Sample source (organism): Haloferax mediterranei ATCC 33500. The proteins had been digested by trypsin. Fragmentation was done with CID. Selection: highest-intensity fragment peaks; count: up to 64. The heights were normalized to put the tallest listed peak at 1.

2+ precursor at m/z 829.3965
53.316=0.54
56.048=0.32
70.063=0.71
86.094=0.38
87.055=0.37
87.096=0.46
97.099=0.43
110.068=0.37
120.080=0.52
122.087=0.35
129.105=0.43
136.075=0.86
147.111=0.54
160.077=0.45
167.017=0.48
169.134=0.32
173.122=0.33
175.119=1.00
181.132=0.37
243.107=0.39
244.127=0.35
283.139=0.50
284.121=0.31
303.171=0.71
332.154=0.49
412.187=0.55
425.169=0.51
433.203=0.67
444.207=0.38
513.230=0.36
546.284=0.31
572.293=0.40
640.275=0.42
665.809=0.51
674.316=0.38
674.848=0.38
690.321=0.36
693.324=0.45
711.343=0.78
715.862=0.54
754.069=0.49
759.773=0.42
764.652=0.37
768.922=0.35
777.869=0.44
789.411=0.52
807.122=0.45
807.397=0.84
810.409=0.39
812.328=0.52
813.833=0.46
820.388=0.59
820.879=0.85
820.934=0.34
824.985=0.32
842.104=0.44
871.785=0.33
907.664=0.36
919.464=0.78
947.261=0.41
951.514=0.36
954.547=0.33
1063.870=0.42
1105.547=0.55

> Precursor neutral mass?
From (m/z − 1.00728) × 2 we get 1656.778 Da.

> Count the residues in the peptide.
13 residues in total.

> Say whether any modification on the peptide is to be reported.
No modifications to list.

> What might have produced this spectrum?
  FYNQSVMEILEER, 99%

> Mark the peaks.
L/I immonium 86.09
N immonium 87.06
F immonium 120.08
Y immonium 136.08
y1 175.12
a2 283.14
y3 433.20
y4 546.28
b5 640.28
y11-NH3++ 665.81
precursor-H2O++ 820.39
precursor-NH3++ 820.88
y7 919.46
y9 1105.55

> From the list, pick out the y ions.
y1, y3, y4, y7 and y9.

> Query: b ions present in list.
b5.